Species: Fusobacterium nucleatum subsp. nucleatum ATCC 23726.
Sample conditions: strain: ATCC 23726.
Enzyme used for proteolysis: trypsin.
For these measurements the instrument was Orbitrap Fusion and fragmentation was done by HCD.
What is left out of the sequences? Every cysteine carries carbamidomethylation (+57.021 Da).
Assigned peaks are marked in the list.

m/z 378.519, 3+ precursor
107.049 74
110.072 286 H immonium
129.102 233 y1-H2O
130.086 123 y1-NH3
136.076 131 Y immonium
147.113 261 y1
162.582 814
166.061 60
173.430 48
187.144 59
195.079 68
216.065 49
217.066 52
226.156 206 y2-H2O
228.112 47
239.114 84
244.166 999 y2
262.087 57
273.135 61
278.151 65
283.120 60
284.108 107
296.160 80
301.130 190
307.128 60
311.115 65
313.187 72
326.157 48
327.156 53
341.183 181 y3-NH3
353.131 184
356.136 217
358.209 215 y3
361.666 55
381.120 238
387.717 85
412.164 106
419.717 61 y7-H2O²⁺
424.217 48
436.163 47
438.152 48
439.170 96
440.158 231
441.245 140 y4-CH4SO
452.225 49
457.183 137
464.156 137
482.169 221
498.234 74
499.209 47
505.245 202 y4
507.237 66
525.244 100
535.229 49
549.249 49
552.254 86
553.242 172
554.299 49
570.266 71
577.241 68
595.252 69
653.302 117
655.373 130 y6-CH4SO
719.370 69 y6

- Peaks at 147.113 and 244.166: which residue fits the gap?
  The spacing comes out at 97.053. That corresponds to proline (P), residue mass 97.053.

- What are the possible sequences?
  * NYHTLM(+15.99)NPK: 99%

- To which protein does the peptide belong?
  Major outer membrane protein (HMPREF0397_1003, D5RCR8), residues 114 to 122.

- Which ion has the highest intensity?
  The m/z 244.166 peak is y2, meaning the last 2 residues (PK), charge 1+.

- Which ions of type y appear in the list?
  y1, y2, y3, y4 and y6.